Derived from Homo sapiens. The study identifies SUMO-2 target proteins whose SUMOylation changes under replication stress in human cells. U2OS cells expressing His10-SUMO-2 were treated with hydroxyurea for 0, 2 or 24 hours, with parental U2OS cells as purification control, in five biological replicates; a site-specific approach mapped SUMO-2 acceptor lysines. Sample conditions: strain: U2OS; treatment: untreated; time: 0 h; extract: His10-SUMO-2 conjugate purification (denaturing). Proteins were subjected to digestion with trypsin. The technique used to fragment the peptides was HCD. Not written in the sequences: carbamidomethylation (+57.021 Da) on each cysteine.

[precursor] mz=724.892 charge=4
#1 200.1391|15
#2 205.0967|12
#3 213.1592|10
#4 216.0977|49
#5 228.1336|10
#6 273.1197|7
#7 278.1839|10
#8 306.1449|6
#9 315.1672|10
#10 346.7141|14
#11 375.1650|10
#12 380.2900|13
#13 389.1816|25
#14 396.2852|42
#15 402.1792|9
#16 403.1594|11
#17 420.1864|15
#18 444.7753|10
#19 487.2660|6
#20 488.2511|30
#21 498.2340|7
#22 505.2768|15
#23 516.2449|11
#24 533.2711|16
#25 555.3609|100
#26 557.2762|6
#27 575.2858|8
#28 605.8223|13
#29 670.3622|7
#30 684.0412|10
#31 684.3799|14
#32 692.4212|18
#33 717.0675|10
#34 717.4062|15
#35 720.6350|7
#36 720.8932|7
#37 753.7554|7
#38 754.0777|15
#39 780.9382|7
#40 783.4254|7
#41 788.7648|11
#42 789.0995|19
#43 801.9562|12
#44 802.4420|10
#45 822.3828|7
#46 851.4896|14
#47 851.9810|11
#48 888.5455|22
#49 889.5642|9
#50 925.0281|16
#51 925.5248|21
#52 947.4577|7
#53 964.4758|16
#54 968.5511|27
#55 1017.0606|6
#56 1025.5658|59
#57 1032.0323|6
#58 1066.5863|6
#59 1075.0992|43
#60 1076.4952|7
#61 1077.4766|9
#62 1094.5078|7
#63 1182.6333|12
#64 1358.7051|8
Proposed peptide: FGTNISQVNSFVNLRETTPVHPLLGR
Assignment confidence: 99%
Mods: none
Formula: C129H206N38O38
Theoretical neutral mass: 2895.5355 Da
Bonds covered: 13 of 25
From protein: Zinc finger protein 202 (ZNF202, O95125)
Residues: 370-395
Organism: Homo sapiens
Observed mass: 2895.539 Da
Order taken from the database: F1-G2, S6-Q7, N13-T18, P19-V20, P22-R26
Annotated peaks: 200.14 is internal-NI-CO, 205.10 is b2, 216.10 is internal-TN, 228.13 is internal-NI, 273.12 is internal-GTN, 278.18 is y5++, 306.14 is b3, 315.17 is internal-NIS, 346.71 is y6++, 402.18 is b4-H2O, 403.16 is b4-NH3, 420.19 is b4, 444.78 is y8++, 505.28 is a5, 516.24 is b5-NH3, 533.27 is b5, 555.36 is y5, 684.04 is y18+++, 684.38 is y18+++ isotope, 692.42 is y6, 717.07 is y19+++, 717.41 is y19+++ isotope, 720.64 is precursor-NH3++++, 788.76 is y21+++, 789.10 is y21+++ isotope, 801.96 is y14++, 851.49 is y15++, 888.55 is y8, 925.03 is y16++, 925.52 is y16++ isotope, 968.55 is y17++, 1017.06 is y18-NH3++, 1025.57 is y18++, 1066.59 is y19-NH3++, 1075.10 is y19++, 1182.63 is y21++